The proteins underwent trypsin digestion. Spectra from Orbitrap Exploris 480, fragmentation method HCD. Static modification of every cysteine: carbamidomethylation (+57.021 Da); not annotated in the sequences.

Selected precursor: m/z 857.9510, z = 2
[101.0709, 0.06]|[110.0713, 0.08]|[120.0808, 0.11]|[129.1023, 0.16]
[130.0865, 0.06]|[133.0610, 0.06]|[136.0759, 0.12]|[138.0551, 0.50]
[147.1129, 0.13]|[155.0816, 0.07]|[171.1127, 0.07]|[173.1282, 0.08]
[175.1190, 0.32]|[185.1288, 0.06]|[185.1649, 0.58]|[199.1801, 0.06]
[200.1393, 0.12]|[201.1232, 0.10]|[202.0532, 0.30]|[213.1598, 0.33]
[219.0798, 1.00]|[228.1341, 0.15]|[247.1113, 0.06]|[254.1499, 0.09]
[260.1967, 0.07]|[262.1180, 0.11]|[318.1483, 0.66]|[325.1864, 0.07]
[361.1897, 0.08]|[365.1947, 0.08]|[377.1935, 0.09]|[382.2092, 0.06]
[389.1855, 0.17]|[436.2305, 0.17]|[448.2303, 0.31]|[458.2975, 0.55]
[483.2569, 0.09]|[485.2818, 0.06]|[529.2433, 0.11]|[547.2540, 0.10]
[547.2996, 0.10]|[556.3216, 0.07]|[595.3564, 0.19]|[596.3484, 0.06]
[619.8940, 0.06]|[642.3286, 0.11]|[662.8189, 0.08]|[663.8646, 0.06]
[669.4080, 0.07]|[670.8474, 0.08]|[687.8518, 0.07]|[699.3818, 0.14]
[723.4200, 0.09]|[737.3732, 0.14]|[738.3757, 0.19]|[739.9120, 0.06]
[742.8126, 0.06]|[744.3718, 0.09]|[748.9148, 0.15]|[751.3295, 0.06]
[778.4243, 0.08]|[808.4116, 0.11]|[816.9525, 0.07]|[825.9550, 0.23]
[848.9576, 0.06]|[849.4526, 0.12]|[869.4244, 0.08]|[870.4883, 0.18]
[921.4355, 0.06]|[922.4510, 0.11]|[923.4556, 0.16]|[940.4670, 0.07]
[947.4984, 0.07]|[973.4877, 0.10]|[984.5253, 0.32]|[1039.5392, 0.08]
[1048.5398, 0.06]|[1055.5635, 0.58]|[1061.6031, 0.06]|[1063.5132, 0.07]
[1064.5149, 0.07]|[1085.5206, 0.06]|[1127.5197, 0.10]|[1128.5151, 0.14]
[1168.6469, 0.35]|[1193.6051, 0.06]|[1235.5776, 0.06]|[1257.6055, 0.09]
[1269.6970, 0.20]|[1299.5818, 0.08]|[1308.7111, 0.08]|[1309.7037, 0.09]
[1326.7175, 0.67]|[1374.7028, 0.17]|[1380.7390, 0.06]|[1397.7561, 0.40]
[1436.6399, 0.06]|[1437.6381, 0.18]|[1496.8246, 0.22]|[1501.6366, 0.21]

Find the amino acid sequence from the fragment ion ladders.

The uncharged mass of the precursor at m/z 857.9510 (2+) is 1713.887 Da.

Reading from the C-terminal end, the y series starts at water plus a proton (19.018):
y1 147.1129: +128.0951 = K
y2 260.1967: +113.0838 = L/I
y4 458.2975: +198.1008 = a gap that may be P + T (this step gives no order)
y5 595.3564: +137.0589 = H
y6 723.4200: +128.0636 = Q
y7 870.4883: +147.0683 = F
y8 984.5253: +114.0370 = N
y9 1055.5635: +71.0382 = A
y10 1168.6469: +113.0834 = L/I
y11 1269.6970: +101.0501 = T
y12 1326.7175: +57.0205 = G
y13 1397.7561: +71.0386 = A
y14 1496.8246: +99.0685 = V
How far from the last y ion to MH+? 218.07 = a gap that may be A + M(+15.99), or M + S (this step gives no order)

The b ladder begins at 1.007 (a proton) and is read from the N-terminus:
b2 219.0798: +218.0725 = a gap that may be A + M(+15.99), or M + S (this step gives no order)
b3 318.1483: +99.0685 = V
b4 389.1855: +71.0372 = A
b6 547.2540: +158.0685 = a gap that may be A + S, or G + T (this step gives no order)
b 1257.6055: +710.3515 = residues left unassigned

These steps get as far as <gap 218.0725>VAGTLANFQH<gap 198.1008>LK, leaving the gaps open. Read L as L or I.

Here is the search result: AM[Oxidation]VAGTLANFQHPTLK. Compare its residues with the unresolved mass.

218.0725: AM[Oxidation], 218.073 by calculation
198.1008: PT, 198.100 by calculation
The whole peptide comes to 1713.887 Da, against 1713.887 measured.

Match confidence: 99%
Peaks accounted for: 101.0709 -> immonium Q | 110.0713 -> immonium H | 120.0808 -> immonium F | 129.1023 -> y1-H2O | 130.0865 -> y1-NH3 | 147.1129 -> y1 | 155.0816 -> b2-CH4SO | 171.1127 -> internal VA | 185.1288 -> internal LA | 219.0798 -> b2 | 228.1341 -> internal VAG | 247.1113 -> internal M[Oxidation]V | 254.1499 -> b3-CH4SO | 260.1967 -> y2 | 262.1180 -> internal NF | 318.1483 -> b3 | 325.1864 -> b4-CH4SO | 361.1897 -> a4 | 382.2092 -> b5-CH4SO | 389.1855 -> b4 | 458.2975 -> y4 | 483.2569 -> b6-CH4SO | 529.2433 -> b6-H2O | 547.2540 -> b6 | 595.3564 -> y5 | 642.3286 -> b7-H2O | 663.8646 -> y12²⁺ | 699.3818 -> y13²⁺ | 723.4200 -> y6 | 739.9120 -> y14-H2O²⁺ | 748.9148 -> y14²⁺ | 825.9550 -> precursor-CH4SO²⁺ | 870.4883 -> y7 | 984.5253 -> y8 | 1055.5635 -> y9 | 1168.6469 -> y10 | 1193.6051 -> b12-CH4SO | 1257.6055 -> b12 | 1269.6970 -> y11 | 1308.7111 -> y12-H2O | 1309.7037 -> y12-H2O iso1 | 1326.7175 -> y12 | 1380.7390 -> y13-NH3 | 1397.7561 -> y13 | 1496.8246 -> y14